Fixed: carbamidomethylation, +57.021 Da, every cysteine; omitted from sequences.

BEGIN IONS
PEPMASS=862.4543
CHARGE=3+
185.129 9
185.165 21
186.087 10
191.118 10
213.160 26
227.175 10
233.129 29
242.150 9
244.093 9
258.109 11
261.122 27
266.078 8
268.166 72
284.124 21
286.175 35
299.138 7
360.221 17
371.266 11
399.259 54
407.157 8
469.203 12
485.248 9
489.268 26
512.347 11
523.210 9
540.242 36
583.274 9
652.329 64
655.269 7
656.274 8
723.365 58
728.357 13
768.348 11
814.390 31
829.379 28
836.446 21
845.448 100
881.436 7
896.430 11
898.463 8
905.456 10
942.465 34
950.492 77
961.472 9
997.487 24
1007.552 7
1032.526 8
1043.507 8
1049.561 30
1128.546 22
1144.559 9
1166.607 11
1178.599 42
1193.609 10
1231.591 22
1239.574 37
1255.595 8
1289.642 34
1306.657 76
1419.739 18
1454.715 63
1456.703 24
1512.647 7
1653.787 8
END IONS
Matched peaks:
| m/z | ion |
|---|---|
| 360.22 | y3 |
| 489.27 | y4 |
| 652.33 | y5 |
| 723.37 | y6 |
| 836.45 | y7 |
| 950.49 | y8 |
| 1049.56 | y9 |
| 1178.60 | y10 |
| 1306.66 | y11 |
| 1419.74 | y12 |
| 286.18 | b3 |
| 399.26 | b4 |
| 512.35 | b5 |
| 1166.61 | b12 |
| 1032.53 | y9-17 |
| 1289.64 | y11-17 |
| 268.17 | b3-18 |
| 371.27 | a4 |
| 185.13 | internal AI |
| 186.09 | internal AN |
| 227.18 | internal LL |
| 242.15 | internal IQ |
| 244.09 | internal EN |
| 258.11 | internal QE |
| 284.12 | internal DPA |
| 407.16 | internal YEN |
| 469.20 | internal PADAN |
| 540.24 | internal PADANA |
Top hit: ATLLLDPADANAIQEVNLAYENVK
How sure: 99%
Close rivals: -
PTMs: none
Calculated monoisotopic mass: 2584.3384 Da
Mass error: +1.0 ppm
Share of listed intensity explained: 54%
Backbone bonds with an ion: 13 of 23
Protein match: Dynein heavy chain, cytoplasmic (NEMVEDRAFT_v1g241316, A7RXA1)
Taxon: Nematostella vectensis
Precursor neutral mass: 2584.341 Da
Order taken from the database: A1-L3, D6-A12, N22-K24

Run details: Taxonomy: Nematostella vectensis. The sample was digested using trypsin. For these measurements the instrument was Q Exactive. Where isotope peaks gave a fragment's charge, it was converted to its singly charged m/z.